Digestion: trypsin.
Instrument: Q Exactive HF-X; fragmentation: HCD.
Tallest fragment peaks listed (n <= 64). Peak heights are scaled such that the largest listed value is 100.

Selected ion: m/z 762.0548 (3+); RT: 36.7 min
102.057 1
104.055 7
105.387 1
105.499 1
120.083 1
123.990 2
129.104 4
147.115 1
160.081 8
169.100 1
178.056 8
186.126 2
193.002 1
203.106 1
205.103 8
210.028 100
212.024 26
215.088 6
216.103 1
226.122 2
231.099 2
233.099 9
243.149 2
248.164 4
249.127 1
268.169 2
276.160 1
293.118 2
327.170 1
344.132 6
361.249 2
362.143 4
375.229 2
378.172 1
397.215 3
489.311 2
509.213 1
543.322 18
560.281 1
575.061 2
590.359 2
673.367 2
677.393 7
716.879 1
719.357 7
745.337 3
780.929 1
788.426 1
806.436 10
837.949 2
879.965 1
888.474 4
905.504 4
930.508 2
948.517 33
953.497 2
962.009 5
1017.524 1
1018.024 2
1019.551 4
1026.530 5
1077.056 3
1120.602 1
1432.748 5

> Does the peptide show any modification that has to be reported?
None to report.

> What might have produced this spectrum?
MTEFTNKPNTTNVESTGAITK, 99%

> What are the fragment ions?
{"806.436": "y8", "233.099": "b2", "205.103": "a2", "677.393": "y7", "104.055": "imm M", "344.132": "b3-H2O", "215.088": "b2-H2O", "1026.530": "y19 2+", "962.009": "y18 2+", "1432.748": "y14", "1019.551": "y10", "888.474": "y17 2+", "129.104": "y1-H2O", "362.143": "b3", "248.164": "y2", "905.504": "y9", "1077.056": "y20 2+", "1018.024": "y19-NH3 2+", "489.311": "y5", "837.949": "y16 2+", "590.359": "y6", "361.249": "y3", "953.497": "y18-NH3 2+", "147.115": "y1", "780.929": "y15 2+", "788.426": "y8-H2O", "1017.524": "y19-H2O 2+", "378.172": "int TEF", "716.879": "y14 2+", "1120.602": "y11", "120.083": "imm F", "879.965": "y17-NH3 2+", "509.213": "b4", "102.057": "imm E"}

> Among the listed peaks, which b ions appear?
b2, b3 and b4.

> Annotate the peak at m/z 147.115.
m/z 147.115 represents y1, namely the last residue (K), charge 1+.

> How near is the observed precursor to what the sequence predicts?
Calc. m/z 762.0424, error +16.3 ppm.

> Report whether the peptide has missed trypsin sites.
Zero missed sites.